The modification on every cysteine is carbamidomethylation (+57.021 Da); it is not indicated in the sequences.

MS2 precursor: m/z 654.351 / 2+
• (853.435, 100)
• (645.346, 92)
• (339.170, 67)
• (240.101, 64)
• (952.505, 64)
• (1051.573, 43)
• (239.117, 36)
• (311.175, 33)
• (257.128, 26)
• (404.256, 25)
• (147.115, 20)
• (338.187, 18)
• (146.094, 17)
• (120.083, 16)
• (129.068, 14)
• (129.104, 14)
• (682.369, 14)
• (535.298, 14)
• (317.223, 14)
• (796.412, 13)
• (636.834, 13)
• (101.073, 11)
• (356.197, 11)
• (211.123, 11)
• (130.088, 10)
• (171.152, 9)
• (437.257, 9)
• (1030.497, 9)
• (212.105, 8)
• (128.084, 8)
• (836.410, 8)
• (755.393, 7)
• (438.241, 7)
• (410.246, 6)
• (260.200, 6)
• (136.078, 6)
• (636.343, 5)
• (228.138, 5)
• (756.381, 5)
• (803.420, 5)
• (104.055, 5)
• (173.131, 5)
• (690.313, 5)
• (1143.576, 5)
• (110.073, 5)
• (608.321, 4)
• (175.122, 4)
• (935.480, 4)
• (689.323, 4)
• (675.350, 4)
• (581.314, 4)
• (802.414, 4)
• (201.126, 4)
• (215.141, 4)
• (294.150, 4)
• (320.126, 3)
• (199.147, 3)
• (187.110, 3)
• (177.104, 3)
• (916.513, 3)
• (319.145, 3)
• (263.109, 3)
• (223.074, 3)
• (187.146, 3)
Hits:
* QQVVGNFMSGLK: 0.99
PTMs: none | Stretches of unproven order: none
Peaks accounted for:
* 101.073 = a(1)
* 104.055 = M immonium
* 120.083 = F immonium
* 129.104 = y(1)-H2O
* 130.088 = y(1)-NH3
* 147.115 = y(1)
* 171.152 = int. VV-CO
* 199.147 = int. VV
* 228.138 = int. QV
* 239.117 = b(2)-H2O
* 240.101 = b(2)-NH3
* 257.128 = b(2)
* 260.200 = y(2)
* 317.223 = y(3)
* 319.145 = int. GNF
* 338.187 = b(3)-H2O
* 339.170 = b(3)-NH3
* 356.197 = b(3)
* 404.256 = y(4)
* 437.257 = b(4)-H2O
* 438.241 = b(4)-NH3
* 535.298 = y(5)
* 581.314 = y(11)-H2O++
* 608.321 = b(6)-H2O
* 645.346 = precursor-H2O++
* 682.369 = y(6)
* 755.393 = b(7)-H2O
* 756.381 = b(7)-NH3
* 796.412 = y(7)
* 836.410 = y(8)-NH3
* 853.435 = y(8)
* 935.480 = y(9)-NH3
* 952.505 = y(9)
* 1030.497 = b(10)-H2O
* 1051.573 = y(10)
* 1143.576 = b(11)-H2O

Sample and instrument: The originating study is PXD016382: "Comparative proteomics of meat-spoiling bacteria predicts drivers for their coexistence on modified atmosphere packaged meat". The sample: material: bacterial cells; medium: meat simulation medium; time: exponential growth phase. The peptides come from proteins digested with trypsin. Instrument = Q Exactive HF-X; fragmentation = HCD.